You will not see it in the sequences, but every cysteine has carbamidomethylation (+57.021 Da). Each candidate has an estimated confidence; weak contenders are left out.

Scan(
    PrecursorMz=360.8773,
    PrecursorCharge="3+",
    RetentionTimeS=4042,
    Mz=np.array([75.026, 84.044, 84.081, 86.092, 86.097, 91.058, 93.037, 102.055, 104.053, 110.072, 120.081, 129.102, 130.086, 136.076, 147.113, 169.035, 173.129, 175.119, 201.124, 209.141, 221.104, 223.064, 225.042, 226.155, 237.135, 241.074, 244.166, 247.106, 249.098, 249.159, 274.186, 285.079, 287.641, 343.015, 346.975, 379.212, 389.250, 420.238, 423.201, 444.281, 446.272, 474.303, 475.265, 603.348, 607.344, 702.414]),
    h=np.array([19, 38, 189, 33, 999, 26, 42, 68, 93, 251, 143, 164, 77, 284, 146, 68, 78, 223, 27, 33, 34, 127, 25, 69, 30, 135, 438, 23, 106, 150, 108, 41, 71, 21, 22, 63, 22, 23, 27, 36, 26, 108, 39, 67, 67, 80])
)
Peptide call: LQHVESIVR (0.99)
Cleavages seen: 6 of 8 | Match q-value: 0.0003 | From protein: Exportin-7 (xpo-7, Q18476) | Location: 421-429 | Precursor neutral mass: 1079.610 Da
Labelled peaks:
imm L/I	86.097
imm H	110.072
y1	175.119
y2	274.186
y4	474.303
y6	702.414
imm E	102.055
y5	603.348
b3	379.212
y8-H2O²⁺	475.265
imm E-H2O	84.044
y7²⁺	420.238

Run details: Species sampled: Caenorhabditis elegans. The study asks how C. elegans encodes a learned salt concentration, and seeks neuronal targets of the kinase PKC-1. Neuron-specific proteins were biotinylated by pan-neuronal TurboID and enriched with streptavidin. Total and phosphopeptide profiles were then compared between pkc-1 loss-of-function mutants and worms expressing gain-of-function pkc-1 pan-neuronally, in triplicate. Experimental condition: material: whole animals, neuronal proteins labelled by TurboID; genotype: pan-neuronal pkc-1(A160E) gain of function; pan-neuronal TurboID; time: young adult; extract: streptavidin-enriched proteins, total peptides. Enzyme: trypsin. Data were collected with HCD fragmentation on Q Exactive HF.